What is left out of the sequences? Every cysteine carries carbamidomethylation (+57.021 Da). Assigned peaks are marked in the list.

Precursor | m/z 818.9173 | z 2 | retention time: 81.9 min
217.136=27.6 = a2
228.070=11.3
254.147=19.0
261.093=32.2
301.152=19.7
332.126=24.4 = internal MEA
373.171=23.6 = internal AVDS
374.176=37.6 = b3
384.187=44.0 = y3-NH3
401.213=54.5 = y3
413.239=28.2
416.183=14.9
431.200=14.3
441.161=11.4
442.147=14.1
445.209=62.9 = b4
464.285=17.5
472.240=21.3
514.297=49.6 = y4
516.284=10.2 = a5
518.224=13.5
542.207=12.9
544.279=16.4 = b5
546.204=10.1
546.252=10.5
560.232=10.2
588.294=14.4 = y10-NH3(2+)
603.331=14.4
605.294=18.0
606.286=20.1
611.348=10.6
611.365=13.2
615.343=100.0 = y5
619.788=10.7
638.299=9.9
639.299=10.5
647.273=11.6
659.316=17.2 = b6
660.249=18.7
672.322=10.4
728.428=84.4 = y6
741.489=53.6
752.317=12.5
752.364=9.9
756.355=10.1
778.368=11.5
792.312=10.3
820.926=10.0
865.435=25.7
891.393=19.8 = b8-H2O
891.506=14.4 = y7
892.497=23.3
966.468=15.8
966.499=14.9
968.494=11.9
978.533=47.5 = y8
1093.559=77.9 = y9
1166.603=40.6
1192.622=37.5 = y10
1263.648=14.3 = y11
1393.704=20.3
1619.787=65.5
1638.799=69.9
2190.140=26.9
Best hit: LMEAVDSYITLPER, 0.99
Monoisotopic mass: 1635.8178 Da
Precursor error: +1.4 ppm
Intensity explained: 48%
Backbone bonds with an ion: 9 of 13
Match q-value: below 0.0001
Protein match: Elongation factor Tu, mitochondrial (tuf1, Q9Y700)
Protein positions: 234-247
Protein's organism: Schizosaccharomyces pombe
Observed mass: 1635.820 Da

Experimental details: The sample is from Schizosaccharomyces pombe 927. Conditions of this sample: material: mitochondria; extract: anti-cMyc immunoprecipitate. Proteins were proteolysed with trypsin. The instrument was timsTOF Pro.